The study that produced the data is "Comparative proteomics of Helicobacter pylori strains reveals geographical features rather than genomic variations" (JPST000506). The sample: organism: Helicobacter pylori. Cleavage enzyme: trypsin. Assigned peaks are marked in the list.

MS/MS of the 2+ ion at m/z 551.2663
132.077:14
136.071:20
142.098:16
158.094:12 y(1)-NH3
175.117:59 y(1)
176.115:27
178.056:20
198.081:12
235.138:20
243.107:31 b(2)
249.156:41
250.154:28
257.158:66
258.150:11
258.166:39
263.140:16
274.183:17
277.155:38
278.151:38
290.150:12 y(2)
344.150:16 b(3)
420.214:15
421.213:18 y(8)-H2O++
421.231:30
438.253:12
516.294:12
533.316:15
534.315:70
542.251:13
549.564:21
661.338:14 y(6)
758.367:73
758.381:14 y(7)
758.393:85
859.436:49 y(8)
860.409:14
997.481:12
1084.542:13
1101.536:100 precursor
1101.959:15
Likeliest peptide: (cam)-GQTPGNSIDR, probability 70%
Neutral mass: 1100.518 Da